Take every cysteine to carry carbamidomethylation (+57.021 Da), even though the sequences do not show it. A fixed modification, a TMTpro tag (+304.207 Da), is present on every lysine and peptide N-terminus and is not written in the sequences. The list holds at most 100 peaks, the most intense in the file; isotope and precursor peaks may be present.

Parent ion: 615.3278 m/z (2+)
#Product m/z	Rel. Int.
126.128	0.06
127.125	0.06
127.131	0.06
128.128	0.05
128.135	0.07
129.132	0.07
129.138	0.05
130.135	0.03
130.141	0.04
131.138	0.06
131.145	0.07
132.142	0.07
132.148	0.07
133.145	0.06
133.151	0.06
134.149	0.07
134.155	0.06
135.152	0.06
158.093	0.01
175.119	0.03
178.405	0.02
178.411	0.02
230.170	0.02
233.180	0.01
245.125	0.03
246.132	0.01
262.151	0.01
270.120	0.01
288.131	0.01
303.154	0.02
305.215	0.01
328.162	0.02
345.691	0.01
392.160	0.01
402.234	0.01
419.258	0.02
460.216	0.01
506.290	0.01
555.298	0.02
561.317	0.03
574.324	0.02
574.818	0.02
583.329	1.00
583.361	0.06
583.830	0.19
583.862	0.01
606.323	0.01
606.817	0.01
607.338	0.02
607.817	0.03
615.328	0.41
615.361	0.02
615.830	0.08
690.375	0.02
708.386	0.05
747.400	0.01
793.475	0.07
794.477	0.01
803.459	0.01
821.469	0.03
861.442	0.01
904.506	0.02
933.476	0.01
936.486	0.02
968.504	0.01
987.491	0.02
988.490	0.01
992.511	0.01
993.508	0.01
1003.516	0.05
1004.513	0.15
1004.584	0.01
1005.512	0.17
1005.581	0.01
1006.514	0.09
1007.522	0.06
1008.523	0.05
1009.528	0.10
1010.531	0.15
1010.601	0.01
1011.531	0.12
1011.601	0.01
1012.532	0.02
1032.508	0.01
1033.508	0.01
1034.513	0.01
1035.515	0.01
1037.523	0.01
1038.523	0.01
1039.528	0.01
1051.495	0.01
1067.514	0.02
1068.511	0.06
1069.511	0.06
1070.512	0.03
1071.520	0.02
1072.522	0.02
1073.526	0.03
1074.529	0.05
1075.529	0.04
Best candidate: NSTTIM[Oxidation]SR 90%
Modified residues: oxidation on M6
Molecular formula: C43[13C]7H89N13[15N]2O18S
Calculated mass: 1228.6406 Da
Error: +0.3 ppm
Share of listed intensity explained: 64%
Bond coverage: 7 of 7
Species: Homo sapiens
Residues the ladder does not order: none
Fragment matches: 126.128 reporter ion, 127.125 reporter ion, 127.131 reporter ion, 128.128 reporter ion, 128.135 reporter ion, 129.132 reporter ion, 129.138 reporter ion, 130.135 reporter ion, 130.141 reporter ion, 131.138 reporter ion, 131.145 reporter ion, 132.142 reporter ion, 132.148 reporter ion, 133.145 reporter ion, 133.151 reporter ion, 134.149 reporter ion, 134.155 reporter ion, 135.152 reporter ion, 158.093 y1-NH3, 175.119 y1, 245.125 y2-NH3, 262.151 y2, 303.154 y5-H2O++, 305.215 cleaved tag, 392.160 y3-NH3, 419.258 b1, 506.290 b2, 583.329 precursor-CH4SO++, 583.830 precursor-CH4SO++ isotope, 606.323 precursor-H2O++, 606.817 precursor-NH3++, 607.338 b3, 615.328 precursor++, 615.830 precursor++ isotope, 690.375 b4-H2O, 708.386 b4, 747.400 y7-CH4SO, 793.475 a5, 794.477 a5 isotope, 803.459 b5-H2O, 821.469 b5, 904.506 b6-CH4SO, 968.504 b6, 1037.523 b7-H2O, 1038.523 b7-H2O isotope, 1039.528 b7-H2O 2nd isotope

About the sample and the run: Species: Homo sapiens. Conditions of this sample: strain: HCT116; material: cell lysate; extract: soluble fraction after 48-58 °C heat gradient; multiplexed treatments: water control, O-acetyl-ADP-ribose, ADP-ribose, nicotinamide, NAD, AMP (1 mM each). For digestion, trypsin was used. Instrument and fragmentation method: Orbitrap Fusion Lumos, HCD.